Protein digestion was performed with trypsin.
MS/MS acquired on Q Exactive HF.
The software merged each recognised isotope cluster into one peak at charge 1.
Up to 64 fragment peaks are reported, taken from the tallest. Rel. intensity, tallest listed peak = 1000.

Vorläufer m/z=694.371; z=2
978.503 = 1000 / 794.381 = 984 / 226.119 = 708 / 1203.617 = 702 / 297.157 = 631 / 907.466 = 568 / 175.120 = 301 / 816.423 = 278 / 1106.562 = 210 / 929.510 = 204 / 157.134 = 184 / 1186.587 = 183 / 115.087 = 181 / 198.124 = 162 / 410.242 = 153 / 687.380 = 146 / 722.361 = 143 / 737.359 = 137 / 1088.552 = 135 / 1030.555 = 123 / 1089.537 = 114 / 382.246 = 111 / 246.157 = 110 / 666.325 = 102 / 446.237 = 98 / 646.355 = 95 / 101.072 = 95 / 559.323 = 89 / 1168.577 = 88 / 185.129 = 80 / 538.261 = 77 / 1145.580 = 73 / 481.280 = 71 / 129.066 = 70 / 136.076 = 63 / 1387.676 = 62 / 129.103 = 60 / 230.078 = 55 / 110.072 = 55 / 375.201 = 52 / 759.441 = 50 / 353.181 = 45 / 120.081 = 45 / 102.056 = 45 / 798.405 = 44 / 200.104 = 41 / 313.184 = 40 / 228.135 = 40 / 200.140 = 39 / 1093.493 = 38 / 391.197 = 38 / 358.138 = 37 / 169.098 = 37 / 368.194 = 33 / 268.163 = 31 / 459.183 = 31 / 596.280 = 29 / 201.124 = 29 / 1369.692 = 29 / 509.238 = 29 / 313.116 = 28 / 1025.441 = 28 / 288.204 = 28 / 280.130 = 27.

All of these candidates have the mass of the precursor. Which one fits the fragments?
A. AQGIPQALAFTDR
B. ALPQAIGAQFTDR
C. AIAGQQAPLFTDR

B: ALPQAIGAQFTDR. Per candidate, the matched b and y ions number 4 for A, 13 for B and 6 for C.

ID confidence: secure, 99%
What each peak is: 175.120 is y1 | 391.197 is y3 | 538.261 is y4 | 666.325 is y5 | 737.359 is y6 | 794.381 is y7 | 907.466 is y8 | 978.503 is y9 | 1106.562 is y10 | 1203.617 is y11 | 185.129 is b2 | 410.242 is b4 | 481.280 is b5 | 1088.552 is y10-H2O | 1089.537 is y10-NH3 | 1186.587 is y11-NH3 | 157.134 is a2 | 382.246 is a4 | 129.066 is internal-GA | 198.124 is internal-PQ-CO | 200.104 is internal-QA | 226.119 is internal-PQ | 297.157 is internal-PQA | 101.072 is imm. Q | 120.081 is imm. F